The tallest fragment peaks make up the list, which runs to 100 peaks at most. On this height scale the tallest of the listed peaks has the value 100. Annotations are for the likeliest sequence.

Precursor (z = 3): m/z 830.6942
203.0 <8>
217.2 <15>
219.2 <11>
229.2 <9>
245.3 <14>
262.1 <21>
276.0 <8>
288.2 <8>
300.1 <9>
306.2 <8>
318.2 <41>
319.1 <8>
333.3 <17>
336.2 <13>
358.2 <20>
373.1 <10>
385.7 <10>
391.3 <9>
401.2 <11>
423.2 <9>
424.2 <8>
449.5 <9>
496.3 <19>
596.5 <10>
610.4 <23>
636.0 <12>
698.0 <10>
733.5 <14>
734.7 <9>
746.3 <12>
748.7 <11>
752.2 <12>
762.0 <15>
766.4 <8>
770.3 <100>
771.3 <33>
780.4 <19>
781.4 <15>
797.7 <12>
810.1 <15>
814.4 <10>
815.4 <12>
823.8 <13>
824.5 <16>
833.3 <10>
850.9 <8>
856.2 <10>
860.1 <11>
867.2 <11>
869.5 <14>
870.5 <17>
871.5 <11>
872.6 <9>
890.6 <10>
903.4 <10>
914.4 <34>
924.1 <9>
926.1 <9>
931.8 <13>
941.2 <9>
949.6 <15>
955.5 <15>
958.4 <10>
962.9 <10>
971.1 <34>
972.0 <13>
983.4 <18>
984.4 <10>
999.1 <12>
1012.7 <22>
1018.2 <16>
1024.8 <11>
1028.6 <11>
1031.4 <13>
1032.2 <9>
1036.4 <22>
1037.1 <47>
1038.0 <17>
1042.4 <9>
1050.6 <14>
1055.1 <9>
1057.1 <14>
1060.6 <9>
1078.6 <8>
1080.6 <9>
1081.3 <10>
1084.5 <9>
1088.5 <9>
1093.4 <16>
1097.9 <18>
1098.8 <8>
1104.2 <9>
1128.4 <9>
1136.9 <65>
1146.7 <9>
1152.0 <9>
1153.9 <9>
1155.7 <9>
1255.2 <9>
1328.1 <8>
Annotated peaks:
y2 +SR: 262.1
y3 +A: 333.3
y4 +Y: 496.3
y5 +N: 610.4
y6 +C[+57.0215]: 770.3
y7 +V: 869.5
y8 +N: 983.4
y14^2: 890.6
y16^2 +PF: 1012.7
y18^2 +TM: 1128.4
b3 +FST: 336.2
b7: 824.5
b15^2: 941.2
b3-H2O: 318.2
y6 M+1: 771.3
y8 M+1: 984.4
Likeliest peptide: FSTMPFLFC[+57.0215]DFNNVC[+57.0215]NYASR (confident, 99%)
Mods: carbamidomethylation on C9 and carbamidomethylation on C15; Formula: C111H156N28O32S3

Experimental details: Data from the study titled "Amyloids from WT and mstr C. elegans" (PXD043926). The sample material stems from Caenorhabditis elegans. Enzyme used for proteolysis: trypsin. The spectra come from Orbitrap Fusion Lumos, and fragmentation was by HCD. Low-resolution MS/MS; allow 0.5 m/z on fragment masses.